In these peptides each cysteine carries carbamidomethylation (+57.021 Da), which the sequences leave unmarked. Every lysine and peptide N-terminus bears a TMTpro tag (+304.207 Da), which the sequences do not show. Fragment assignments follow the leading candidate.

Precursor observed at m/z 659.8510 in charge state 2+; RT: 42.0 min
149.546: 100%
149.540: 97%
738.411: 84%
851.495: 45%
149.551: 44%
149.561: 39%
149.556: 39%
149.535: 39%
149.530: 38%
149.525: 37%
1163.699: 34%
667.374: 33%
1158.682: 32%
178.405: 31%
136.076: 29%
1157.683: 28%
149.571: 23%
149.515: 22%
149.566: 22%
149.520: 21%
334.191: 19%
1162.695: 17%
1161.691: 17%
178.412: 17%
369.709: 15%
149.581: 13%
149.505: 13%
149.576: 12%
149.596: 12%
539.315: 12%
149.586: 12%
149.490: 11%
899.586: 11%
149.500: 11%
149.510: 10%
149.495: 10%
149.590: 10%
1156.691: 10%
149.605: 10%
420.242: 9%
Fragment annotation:
ion	m/z
b2	539.315
b3	667.374
b4	738.411
b5	851.495
imm(Y)	136.076
Rank 1: SFQALYTAN, very likely
Mods: only the fixed ones; Chemical formula: C54[13C]7H92N12[15N]2O18; Theoretical neutral mass: 1317.6890 Da; Intensity explained: 19%; Observed mass: 1317.687 Da; Peptide ends: one end was not made by the enzyme; Stretches of unproven order: S1-F2, Y6-N9

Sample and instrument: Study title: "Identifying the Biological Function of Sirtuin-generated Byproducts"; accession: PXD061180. Sample origin: Homo sapiens. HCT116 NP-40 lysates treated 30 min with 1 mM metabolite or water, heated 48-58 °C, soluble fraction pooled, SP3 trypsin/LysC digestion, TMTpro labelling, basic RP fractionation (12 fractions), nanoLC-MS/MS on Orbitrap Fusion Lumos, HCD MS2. The sample: strain: HCT116; material: cell lysate; extract: soluble fraction after 48-58 °C heat gradient; multiplexed treatments: water control, O-acetyl-ADP-ribose, ADP-ribose, nicotinamide, NAD, AMP (1 mM each). The protein sample was treated with trypsin for digestion. Spectra from Orbitrap Fusion Lumos, fragmentation method HCD.